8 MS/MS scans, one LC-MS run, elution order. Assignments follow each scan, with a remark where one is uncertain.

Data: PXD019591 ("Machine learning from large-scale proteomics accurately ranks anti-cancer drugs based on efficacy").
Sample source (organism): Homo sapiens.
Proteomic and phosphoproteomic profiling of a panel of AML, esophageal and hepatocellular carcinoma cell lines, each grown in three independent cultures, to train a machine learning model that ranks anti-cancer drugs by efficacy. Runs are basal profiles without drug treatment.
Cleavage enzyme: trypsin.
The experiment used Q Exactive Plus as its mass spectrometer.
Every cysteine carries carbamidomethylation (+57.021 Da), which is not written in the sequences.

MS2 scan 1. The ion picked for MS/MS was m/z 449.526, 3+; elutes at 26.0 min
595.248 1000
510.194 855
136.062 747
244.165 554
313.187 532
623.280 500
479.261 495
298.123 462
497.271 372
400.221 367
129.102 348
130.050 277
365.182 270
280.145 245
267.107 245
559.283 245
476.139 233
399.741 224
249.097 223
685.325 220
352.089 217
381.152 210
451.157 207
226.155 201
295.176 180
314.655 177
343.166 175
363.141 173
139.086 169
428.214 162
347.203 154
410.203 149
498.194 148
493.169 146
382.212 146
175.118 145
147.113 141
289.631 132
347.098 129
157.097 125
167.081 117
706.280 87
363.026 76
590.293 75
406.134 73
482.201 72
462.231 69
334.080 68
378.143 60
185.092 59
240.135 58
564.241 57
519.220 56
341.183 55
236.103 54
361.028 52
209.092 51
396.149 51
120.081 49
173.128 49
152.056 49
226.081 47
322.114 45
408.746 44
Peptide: NEHELEPSS[Phospho]PK 0.98
Intensity explained: 53%
Cleavages seen: 7 of 10
Peptide ends: one end was not made by the enzyme
Ion assignments: 129.102 y(1)-H2O, 147.113 y(1), 157.097 y(3)-H3PO4++, 167.081 internal-PS-H2O, 185.092 internal-PS, 226.081 b(2)-H2O, 226.155 y(2)-H2O, 244.165 y(2), 249.097 internal-EH-H2O, 267.107 internal-EH, 313.187 y(3)-H3PO4, 334.080 internal-PSS[Phospho]-H2O, 352.089 internal-PSS[Phospho], 363.141 b(3)-H2O, 378.143 internal-EHE-H2O, 381.152 b(3), 396.149 internal-EHE, 400.221 y(4)-H3PO4, 482.201 a(4), 493.169 b(4)-NH3, 497.271 y(5)-H3PO4, 498.194 y(4), 510.194 b(4), 595.248 y(5), 623.280 b(5), 706.280 y(6)-H2O

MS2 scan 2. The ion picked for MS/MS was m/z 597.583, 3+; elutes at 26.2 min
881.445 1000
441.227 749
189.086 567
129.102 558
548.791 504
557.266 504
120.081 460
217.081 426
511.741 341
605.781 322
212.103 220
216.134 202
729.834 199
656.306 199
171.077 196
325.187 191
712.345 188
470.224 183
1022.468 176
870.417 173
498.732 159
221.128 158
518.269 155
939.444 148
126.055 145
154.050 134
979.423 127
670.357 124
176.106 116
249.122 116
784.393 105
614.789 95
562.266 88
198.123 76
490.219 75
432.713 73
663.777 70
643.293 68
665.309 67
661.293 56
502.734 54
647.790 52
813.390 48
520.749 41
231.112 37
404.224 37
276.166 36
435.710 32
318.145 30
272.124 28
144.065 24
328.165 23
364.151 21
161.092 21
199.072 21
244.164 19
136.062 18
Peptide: SEFTSTTS[Phospho]GTGHNQTR 0.98
Intensity explained: 28%
Cleavages seen: 10 of 15
Peptide ends: one end was not made by the enzyme
Ion assignments: 120.081 F immonium, 189.086 a(2), 199.072 b(2)-H2O, 217.081 b(2), 276.166 y(2), 328.165 y(5)++, 364.151 b(3), 404.224 y(3), 435.710 y(8)++, 470.224 y(9)-H3PO4++, 518.269 y(4), 520.749 y(10)-H3PO4++, 614.789 y(12)-H3PO4++, 663.777 y(12)++, 665.309 y(13)-H3PO4++, 712.345 y(6), 813.390 y(7), 870.417 y(8), 939.444 y(9)-H3PO4

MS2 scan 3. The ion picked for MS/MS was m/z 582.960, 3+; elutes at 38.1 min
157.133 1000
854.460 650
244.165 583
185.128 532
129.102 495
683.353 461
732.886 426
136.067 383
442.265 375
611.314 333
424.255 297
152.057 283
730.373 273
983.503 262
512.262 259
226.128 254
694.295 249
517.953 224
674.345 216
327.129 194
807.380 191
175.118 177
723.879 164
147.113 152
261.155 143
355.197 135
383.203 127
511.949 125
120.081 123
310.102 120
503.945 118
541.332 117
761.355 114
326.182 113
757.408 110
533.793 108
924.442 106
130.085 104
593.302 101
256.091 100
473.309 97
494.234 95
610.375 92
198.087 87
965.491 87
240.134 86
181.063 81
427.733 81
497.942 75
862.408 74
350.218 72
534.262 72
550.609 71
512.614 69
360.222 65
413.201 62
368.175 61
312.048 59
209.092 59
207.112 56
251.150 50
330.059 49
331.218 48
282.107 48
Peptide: ALVGS[Phospho]QKEPSEVPTPK 0.99
Intensity explained: 49%
Cleavages seen: 8 of 15
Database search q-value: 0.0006
Peptide ends: one end was not made by the enzyme
Ion assignments: 129.102 y(1)-H2O, 130.085 y(1)-NH3, 147.113 y(1), 157.133 a(2), 185.128 b(2), 244.165 y(2), 355.197 internal-KEP, 413.201 internal-PSEV, 424.255 y(4)-H2O, 427.733 y(8)++, 442.265 y(4), 541.332 y(5), 683.353 y(13)-H3PO4++, 732.886 y(14)-H3PO4++, 757.408 y(7), 854.460 y(8), 965.491 y(9)-H2O, 983.503 y(9)

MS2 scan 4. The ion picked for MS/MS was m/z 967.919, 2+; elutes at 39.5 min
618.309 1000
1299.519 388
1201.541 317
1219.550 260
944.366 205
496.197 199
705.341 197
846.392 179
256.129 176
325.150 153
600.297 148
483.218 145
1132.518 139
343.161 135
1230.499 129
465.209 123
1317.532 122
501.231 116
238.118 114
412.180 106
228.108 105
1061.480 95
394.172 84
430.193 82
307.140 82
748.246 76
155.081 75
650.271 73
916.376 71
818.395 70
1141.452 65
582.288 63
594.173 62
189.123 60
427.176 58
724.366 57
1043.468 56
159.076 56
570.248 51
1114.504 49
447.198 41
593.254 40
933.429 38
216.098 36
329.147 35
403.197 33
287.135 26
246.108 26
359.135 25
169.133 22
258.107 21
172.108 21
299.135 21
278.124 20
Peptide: SMAHS[Phospho]PGPVSQASPGTSSAV 0.99
Intensity explained: 72%
Cleavages seen: 7 of 19
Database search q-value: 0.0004
Peptide ends: one end was not made by the enzyme
Ion assignments: 155.081 internal-PG, 159.076 internal-AS, 189.123 y(2), 216.098 internal-SQ, 238.118 internal-ASP-H2O, 246.108 internal-GTS, 256.129 internal-ASP, 287.135 internal-SQA, 343.161 internal-SPGT, 427.176 b(4), 430.193 internal-PGTSS, 496.197 b(5)-H3PO4, 501.231 internal-PGTSSA, 593.254 b(6)-H3PO4, 594.173 b(5), 600.297 y(7)-H2O, 618.309 y(7), 650.271 b(7)-H3PO4, 705.341 y(8), 748.246 b(7), 846.392 b(9)-H3PO4, 916.376 a(9), 933.429 b(10)-H3PO4, 944.366 b(9), 1061.480 b(11)-H3PO4, 1132.518 b(12)-H3PO4, 1141.452 b(11)-H2O, 1219.550 b(13)-H3PO4, 1230.499 b(12), 1299.519 b(13)-H2O, 1317.532 b(13)

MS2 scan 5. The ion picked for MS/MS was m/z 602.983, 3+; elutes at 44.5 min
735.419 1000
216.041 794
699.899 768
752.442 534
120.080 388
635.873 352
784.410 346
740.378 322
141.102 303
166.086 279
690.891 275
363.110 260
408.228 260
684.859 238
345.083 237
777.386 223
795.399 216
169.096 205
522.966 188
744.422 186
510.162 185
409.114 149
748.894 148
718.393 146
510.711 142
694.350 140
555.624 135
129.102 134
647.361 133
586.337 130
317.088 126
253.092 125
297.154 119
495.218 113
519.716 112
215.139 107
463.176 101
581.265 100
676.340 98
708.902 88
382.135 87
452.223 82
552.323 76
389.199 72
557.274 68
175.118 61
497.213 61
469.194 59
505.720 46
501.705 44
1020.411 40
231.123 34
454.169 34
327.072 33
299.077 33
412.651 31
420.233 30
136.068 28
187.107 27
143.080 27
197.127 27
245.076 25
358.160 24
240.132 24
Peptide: AAPAQVRPPS[Phospho]PGNIRPV 0.99
Intensity explained: 41%
Cleavages seen: 7 of 16
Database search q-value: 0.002
Peptide ends: one end was not made by the enzyme
Ion assignments: 143.080 b(2), 197.127 y(2)-H2O, 215.139 y(2), 240.132 b(3), 297.154 internal-PAQ, 552.323 internal-PAQVR, 555.624 y(15)+++, 557.274 y(10)++, 586.337 y(11)-H3PO4++, 635.873 y(12)-H3PO4++, 676.340 y(12)-NH3++, 684.859 y(12)++, 699.899 y(13)-H3PO4++, 735.419 y(7)-NH3, 740.378 y(13)-NH3++, 748.894 y(13)++, 752.442 y(7), 784.410 y(14)++

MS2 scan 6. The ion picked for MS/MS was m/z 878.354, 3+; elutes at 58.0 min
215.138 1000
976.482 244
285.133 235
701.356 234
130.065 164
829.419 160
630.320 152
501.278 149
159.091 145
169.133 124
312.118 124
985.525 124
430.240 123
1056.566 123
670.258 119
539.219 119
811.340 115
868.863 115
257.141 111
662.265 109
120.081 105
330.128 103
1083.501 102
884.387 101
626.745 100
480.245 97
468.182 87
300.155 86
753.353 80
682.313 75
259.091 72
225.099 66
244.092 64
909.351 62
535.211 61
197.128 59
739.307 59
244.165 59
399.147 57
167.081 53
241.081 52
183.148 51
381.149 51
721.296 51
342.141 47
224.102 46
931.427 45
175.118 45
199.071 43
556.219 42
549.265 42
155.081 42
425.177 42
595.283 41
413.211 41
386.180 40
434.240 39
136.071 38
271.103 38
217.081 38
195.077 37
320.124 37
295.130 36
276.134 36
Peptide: EEAWS[Phospho]PGPLDSEDQQMASHENPV 0.75; EEAWSPGPLDS[Phospho]EDQQMASHENPV 0.15
The fragments leave the site open.
Ion assignments (first sequence): 159.091 W immonium, 197.128 y(2)-H2O, 215.138 y(2), 241.081 b(2)-H2O, 259.091 b(2), 312.118 b(3)-H2O, 330.128 b(3), 381.149 internal-HEN, 425.177 internal-ASHE, 468.182 internal-SHEN, 480.245 internal-PGPLD, 595.283 y(5), 682.313 y(6), 739.307 b(7)-H3PO4, 753.353 y(7), 884.387 y(8)

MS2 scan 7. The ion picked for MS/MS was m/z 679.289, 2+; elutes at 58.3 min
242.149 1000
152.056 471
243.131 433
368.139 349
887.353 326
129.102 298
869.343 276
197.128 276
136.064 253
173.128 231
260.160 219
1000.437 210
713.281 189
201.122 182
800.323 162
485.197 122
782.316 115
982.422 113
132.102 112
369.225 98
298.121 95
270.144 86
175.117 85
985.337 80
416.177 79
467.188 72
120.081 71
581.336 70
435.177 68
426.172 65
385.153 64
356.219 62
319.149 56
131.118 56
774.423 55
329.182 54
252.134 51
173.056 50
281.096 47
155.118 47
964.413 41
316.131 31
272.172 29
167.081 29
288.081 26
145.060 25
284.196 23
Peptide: DGDKS[Phospho]PMSSLQI 0.98
Intensity explained: 44%
Cleavages seen: 6 of 11
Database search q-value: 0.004
Peptide ends: one end was not made by the enzyme
Ion assignments: 132.102 y(1), 145.060 a(2), 173.056 b(2), 242.149 y(2)-H2O, 243.131 y(2)-NH3, 260.160 y(2), 288.081 b(3), 298.121 internal-PMS-H2O, 316.131 internal-PMS, 329.182 internal-SLQ, 356.219 y(3)-NH3, 416.177 b(4), 485.197 b(5)-H3PO4, 800.323 b(8)-H3PO4, 887.353 b(9)-H3PO4, 985.337 b(9), 1000.437 b(10)-H3PO4

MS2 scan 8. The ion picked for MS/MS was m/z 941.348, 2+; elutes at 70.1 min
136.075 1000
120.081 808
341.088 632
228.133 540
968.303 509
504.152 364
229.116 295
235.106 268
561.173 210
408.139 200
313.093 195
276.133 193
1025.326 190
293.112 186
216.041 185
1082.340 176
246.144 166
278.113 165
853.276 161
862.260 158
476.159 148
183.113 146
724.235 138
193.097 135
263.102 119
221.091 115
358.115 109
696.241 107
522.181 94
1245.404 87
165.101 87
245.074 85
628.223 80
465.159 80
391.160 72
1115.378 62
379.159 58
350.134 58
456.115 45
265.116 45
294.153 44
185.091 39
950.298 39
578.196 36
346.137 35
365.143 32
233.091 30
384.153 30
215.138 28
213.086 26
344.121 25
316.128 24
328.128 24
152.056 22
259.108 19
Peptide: GGYEDPY[Phospho]YGYEDFQV 0.90; GGYEDPYY[Phospho]GYEDFQV 0.05
The fragments leave the site open.
Intensity explained: 59%
Cleavages seen: 7 of 14
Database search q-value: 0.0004
Peptide ends: one end was not made by the enzyme
Ion assignments (first sequence): 120.081 F immonium, 136.075 Y immonium, 216.041 Y(ph) immonium, 228.133 y(2)-H2O, 229.116 y(2)-NH3, 246.144 y(2), 278.113 b(3), 350.134 internal-GYE, 384.153 internal-YGY, 391.160 internal-DFQ, 408.139 internal-YED, 456.115 internal-DPY[Phospho], 465.159 internal-GYED, 504.152 internal-PY[Phospho]Y, 522.181 b(5), 561.173 internal-PY[Phospho]YG, 724.235 internal-PY[Phospho]YGY, 853.276 internal-PY[Phospho]YGYE, 862.260 b(7), 1025.326 b(8), 1082.340 b(9), 1245.404 b(10)